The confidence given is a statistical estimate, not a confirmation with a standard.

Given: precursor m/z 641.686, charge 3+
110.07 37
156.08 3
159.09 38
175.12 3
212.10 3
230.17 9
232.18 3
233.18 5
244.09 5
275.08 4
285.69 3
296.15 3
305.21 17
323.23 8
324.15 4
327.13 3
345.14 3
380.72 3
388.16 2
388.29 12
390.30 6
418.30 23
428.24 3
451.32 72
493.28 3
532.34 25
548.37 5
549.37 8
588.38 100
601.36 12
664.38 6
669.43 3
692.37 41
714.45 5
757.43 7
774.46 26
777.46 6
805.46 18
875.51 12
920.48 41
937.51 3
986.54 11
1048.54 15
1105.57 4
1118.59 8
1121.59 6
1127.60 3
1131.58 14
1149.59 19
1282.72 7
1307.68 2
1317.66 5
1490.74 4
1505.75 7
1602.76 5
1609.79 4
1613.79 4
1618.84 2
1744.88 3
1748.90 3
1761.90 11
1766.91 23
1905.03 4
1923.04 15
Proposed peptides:
  [+304.2071]-INC[+57.0215]IDQTWHK[+304.2071] 99%
Intensity explained: 78%
Cleavages seen: 9 of 9
Protein: Nebulin-related-anchoring protein-like (LOC103055167, A0A9F2RCD1)
Protein positions: 19-28
Taxon: Python bivittatus
Matched peaks: 110.07: Imm-H, 159.09: Imm-W, 244.09: internal DQ, 275.08: internal NC[+57.0215], 296.15: internal WH-CO, 305.21: tag ion, 324.15: internal WH, 327.13: internal DQT-H2O, 345.14: internal DQT, 388.16: internal NC[+57.0215]I, 390.30: a1, 418.30: b1, 451.32: y1, 493.28: y5-H2O++, 532.34: b2, 588.38: y2, 664.38: a3, 692.37: b3, 757.43: y3-NH3, 774.46: y3, 777.46: a4, 805.46: b4, 875.51: y4, 920.48: b5, 986.54: y5-NH3, 1048.54: b6, 1118.59: y6, 1121.59: a7, 1131.58: b7-H2O, 1149.59: b7, 1317.66: b8-H2O, 1505.75: y9, 1923.04: precursor

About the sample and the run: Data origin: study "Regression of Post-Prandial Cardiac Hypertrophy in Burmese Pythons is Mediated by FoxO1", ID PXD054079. This one is from Python bivittatus. Protease used: trypsin. The mass spectrometer used for acquisition was Q Exactive HF-X. The peak lists were processed by MaxQuant, which moves fragments of known charge to their 1+ m/z.